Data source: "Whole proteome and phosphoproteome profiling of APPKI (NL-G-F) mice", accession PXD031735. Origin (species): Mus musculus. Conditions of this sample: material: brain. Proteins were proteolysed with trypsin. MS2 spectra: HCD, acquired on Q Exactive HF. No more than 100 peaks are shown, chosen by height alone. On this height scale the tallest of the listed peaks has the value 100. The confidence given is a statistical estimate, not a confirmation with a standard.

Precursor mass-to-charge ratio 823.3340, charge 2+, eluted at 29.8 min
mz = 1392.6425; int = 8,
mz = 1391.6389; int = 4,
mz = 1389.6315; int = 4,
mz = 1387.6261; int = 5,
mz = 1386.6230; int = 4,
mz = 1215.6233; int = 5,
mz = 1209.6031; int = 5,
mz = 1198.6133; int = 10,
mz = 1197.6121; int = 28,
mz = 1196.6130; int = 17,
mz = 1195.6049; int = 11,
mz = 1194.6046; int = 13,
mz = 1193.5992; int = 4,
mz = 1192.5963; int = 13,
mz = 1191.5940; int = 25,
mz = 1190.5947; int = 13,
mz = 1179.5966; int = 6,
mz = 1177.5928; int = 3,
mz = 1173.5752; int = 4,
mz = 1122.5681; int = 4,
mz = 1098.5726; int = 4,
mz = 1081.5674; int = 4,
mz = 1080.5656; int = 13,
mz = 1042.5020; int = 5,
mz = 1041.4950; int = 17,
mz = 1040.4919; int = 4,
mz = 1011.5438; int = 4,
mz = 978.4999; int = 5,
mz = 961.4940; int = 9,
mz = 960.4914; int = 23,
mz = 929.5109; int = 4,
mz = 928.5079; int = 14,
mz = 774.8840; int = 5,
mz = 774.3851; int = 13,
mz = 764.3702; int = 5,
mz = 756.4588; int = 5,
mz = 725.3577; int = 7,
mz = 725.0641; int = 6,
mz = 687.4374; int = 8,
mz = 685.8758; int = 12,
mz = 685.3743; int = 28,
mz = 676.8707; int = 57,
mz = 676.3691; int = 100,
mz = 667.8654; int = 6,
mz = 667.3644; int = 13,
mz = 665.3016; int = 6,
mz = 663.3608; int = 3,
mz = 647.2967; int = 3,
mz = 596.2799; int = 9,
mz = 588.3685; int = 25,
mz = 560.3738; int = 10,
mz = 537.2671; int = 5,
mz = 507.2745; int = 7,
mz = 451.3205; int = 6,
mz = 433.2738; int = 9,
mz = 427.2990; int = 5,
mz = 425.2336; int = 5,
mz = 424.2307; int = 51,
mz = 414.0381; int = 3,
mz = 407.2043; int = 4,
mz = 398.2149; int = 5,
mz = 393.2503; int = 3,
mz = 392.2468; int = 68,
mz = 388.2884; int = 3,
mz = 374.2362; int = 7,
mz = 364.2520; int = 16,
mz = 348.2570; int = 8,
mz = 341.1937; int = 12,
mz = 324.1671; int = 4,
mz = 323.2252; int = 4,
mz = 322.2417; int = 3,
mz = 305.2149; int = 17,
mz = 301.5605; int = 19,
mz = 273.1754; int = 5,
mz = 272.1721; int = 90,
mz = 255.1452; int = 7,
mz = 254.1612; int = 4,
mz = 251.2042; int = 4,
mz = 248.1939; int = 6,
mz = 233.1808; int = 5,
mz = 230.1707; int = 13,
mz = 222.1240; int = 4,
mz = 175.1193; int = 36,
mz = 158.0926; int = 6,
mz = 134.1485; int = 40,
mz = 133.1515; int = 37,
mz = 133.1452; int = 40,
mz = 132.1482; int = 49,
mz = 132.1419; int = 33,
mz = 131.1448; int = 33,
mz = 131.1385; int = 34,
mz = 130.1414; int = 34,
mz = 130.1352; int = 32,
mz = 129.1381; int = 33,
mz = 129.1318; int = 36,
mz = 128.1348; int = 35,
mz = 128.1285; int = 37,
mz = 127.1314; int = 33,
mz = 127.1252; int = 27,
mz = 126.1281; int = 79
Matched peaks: 175.1193 [y1 +R]; 272.1721 [y2 +P]; 392.2468 [b1 +[TMTpro]-S]; 588.3685 [b3 +PV]; 687.4374 [b4 +V]; 158.0926 [y1-NH3]; 254.1612 [y2-H2O]; 255.1452 [y2-NH3]; 341.1937 [y3-H3PO4]; 756.4588 [b5-H3PO4]; 928.5079 [b7-H3PO4]; 364.2520 [a1]; 560.3738 [a3]; 305.2149 [tag ion]; 126.1281 [reporter ion]; 127.1252 [reporter ion]; 127.1314 [reporter ion]; 128.1285 [reporter ion]; 128.1348 [reporter ion]; 129.1318 [reporter ion]; 129.1381 [reporter ion]; 130.1352 [reporter ion]; 130.1414 [reporter ion]; 131.1385 [reporter ion]; 131.1448 [reporter ion]; 132.1419 [reporter ion]; 132.1482 [reporter ion]; 133.1452 [reporter ion]; 133.1515 [reporter ion]; 134.1485 [reporter ion]; 273.1754 [y2 13C]; 393.2503 [b1 13C]; 929.5109 [b7-H3PO4 13C]
Candidates, best first:
1) [TMTpro]-SPVVS[Phospho]GDT[Phospho]S[Phospho]PR [0.98]
Modifications: a TMTpro tag on the N-terminus, phosphorylation on S5, phosphorylation on T8 and phosphorylation on S9
Formula: C53[13C]7H104N15[15N]2O30P3
Theoretical neutral mass: 1644.6523 Da
Mass error: +0.7 ppm
Share of listed intensity explained: 56%
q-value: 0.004
Protein match: Microtubule-associated protein tau (Mapt, P10637)
Taxon: Mus musculus
Measured neutral mass: 1644.653 Da
Stretches of unproven order: P2-V3, S5-S9